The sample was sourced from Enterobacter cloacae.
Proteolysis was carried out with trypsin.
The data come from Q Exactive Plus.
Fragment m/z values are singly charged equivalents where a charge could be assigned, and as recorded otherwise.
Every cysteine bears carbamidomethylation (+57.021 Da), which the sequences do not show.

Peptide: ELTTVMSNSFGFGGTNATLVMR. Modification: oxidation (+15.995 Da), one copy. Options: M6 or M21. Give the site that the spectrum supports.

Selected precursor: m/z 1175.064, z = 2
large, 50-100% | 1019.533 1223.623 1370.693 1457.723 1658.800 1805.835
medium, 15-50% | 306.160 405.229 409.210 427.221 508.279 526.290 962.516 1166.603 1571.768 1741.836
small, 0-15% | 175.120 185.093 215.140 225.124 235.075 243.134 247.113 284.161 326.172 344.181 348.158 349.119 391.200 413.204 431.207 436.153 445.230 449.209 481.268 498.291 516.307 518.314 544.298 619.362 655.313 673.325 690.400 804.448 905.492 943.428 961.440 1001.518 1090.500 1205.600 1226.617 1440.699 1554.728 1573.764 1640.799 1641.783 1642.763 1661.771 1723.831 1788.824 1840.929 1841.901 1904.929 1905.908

The modification lies on M6, hence ELTTVM[Oxidation]SNSFGFGGTNATLVMR. The assignment to M6 agrees with y10 at 1019.533, y12 at 1223.623 and y16 at 1658.800, while the assignment to M21 does not.

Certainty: 0.99
Peaks accounted for: {"175.120": "y1", "215.140": "a2", "225.124": "b2-H2O", "235.075": "int M[Oxidation]S", "243.134": "b2", "247.113": "int VM[Oxidation]", "306.160": "y2", "326.172": "b3-H2O", "344.181": "b3", "348.158": "int TVM[Oxidation]", "349.119": "int M[Oxidation]SN", "405.229": "y3", "427.221": "b4-H2O", "436.153": "int M[Oxidation]SNS", "445.230": "b4", "449.209": "int TTVM[Oxidation]", "516.307": "a5", "518.314": "y4", "526.290": "b5-H2O", "544.298": "b5", "619.362": "y5", "673.325": "b6-H2O", "690.400": "y6", "804.448": "y7", "905.492": "y8", "961.440": "b9-H2O", "962.516": "y9", "1001.518": "y10-H2O", "1019.533": "y10", "1166.603": "y11", "1223.623": "y12", "1370.693": "y13", "1440.699": "y14-NH3", "1457.723": "y14", "1554.728": "y15-NH3", "1571.768": "y15", "1640.799": "y16-H2O", "1641.783": "y16-NH3", "1658.800": "y16", "1741.836": "y17-CH4SO", "1788.824": "y17-NH3", "1805.835": "y17"}